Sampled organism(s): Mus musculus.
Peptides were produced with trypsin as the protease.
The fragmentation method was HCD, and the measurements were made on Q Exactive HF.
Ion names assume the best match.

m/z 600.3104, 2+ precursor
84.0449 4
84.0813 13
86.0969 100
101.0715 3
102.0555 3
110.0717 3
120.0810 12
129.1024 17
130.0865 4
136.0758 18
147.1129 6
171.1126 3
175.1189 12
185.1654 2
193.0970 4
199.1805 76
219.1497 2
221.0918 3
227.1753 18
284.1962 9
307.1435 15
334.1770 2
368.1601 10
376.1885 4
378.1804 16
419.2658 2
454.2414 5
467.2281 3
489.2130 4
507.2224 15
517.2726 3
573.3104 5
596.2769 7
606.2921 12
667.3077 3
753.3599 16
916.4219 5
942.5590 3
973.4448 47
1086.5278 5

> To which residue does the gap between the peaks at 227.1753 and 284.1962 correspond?
Observed 57.0209, residue mass 57.0215, matched to glycine (G).

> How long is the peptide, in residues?
Peptide length = 10 residues.

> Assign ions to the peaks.
147.1129: y1 +K, 307.1435: y2 +C(+57.02), 378.1804: y3 +A, 507.2224: y4 +E, 606.2921: y5 +V, 753.3599: y6 +F, 916.4219: y7 +Y, 973.4448: y8 +G, 1086.5278: y9 +I, 227.1753: b2 +II, 284.1962: b3 +G, 129.1024: y1-H2O, 130.0865: y1-NH3, 489.2130: y4-H2O, 199.1805: a2, 171.1126: internal IG, 193.0970: internal GY-CO, 221.0918: internal GY, 334.1770: internal IGY, 368.1601: internal GYF, 376.1885: internal FVE, 467.2281: internal GYFV, 84.0449: imm(E-H2O), 84.0813: imm(K-NH3), 86.0969: imm(L/I), 102.0555: imm(E), 120.0810: imm(F), 136.0758: imm(Y)

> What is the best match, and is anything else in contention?
IIGYFVEAC(+57.02)K
Confidence: secure

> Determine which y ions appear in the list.
y1, y2, y3, y4, y5, y6, y7, y8 and y9.